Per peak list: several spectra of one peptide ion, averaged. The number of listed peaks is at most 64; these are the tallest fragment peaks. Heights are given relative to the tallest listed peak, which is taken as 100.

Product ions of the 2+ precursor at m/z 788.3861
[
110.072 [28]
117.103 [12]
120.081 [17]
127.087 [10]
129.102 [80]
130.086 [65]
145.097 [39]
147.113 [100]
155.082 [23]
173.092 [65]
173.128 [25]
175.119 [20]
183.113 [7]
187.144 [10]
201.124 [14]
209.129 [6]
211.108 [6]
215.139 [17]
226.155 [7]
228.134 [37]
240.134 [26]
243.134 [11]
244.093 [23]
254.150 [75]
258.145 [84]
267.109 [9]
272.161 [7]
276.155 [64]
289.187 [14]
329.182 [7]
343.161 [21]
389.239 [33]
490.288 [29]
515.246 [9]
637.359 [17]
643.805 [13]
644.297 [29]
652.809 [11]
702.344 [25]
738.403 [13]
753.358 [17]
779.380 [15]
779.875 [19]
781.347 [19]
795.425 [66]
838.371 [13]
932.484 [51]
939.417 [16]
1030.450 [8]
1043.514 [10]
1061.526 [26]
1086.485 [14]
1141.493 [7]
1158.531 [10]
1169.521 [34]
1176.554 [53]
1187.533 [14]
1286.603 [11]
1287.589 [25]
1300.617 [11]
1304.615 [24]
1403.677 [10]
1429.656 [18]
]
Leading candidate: ATVQDEHGTFTLEK
Confidence: 99%
Other possibilities: none
Elemental formula: C68H106N18O25 | Intensity explained: 90% | Cleavages seen: 12 of 13 | Order not shown by the fragments: A1-T2
Peak labels:
m/z 147.113: y1
m/z 258.145: y2-H2O
m/z 129.102: y1-H2O
m/z 254.150: b3-H2O
m/z 795.425: y7
m/z 173.092: b2
m/z 130.086: y1-NH3
m/z 276.155: y2
m/z 1176.554: y10
m/z 932.484: y8
m/z 145.097: a2
m/z 228.134: int. VQ
m/z 1169.521: b11-H2O
m/z 389.239: y3
m/z 490.288: y4
m/z 110.072: Imm-H
m/z 1061.526: y9
m/z 1287.589: y11-NH3
m/z 702.344: y12++
m/z 173.128: int. TV-CO
m/z 1304.615: y11
m/z 244.093: int. QD
m/z 155.082: b2-H2O
m/z 343.161: int. VQD
m/z 781.347: b7
m/z 779.875: parent-NH3++
m/z 1429.656: b13
m/z 753.358: a7
m/z 215.139: int. TL
m/z 120.081: Imm-F
m/z 637.359: y5
m/z 939.417: b9
m/z 779.380: parent-H2O++
m/z 1187.533: b11
m/z 201.124: int. TV
m/z 1086.485: b10
m/z 643.805: y11-H2O++
m/z 738.403: y6
m/z 838.371: b8
m/z 1286.603: y11-H2O
m/z 243.134: int. LE
m/z 652.809: y11++
m/z 1300.617: b12
m/z 187.144: int. TL-CO
m/z 1043.514: y9-H2O
m/z 1403.677: y12
m/z 515.246: b5
m/z 267.109: int. EH
m/z 183.113: int. TV-H2O
m/z 272.161: b3
m/z 329.182: int. TVQ

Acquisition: This sample is of Escherichia coli origin. Ions fragmented via HCD.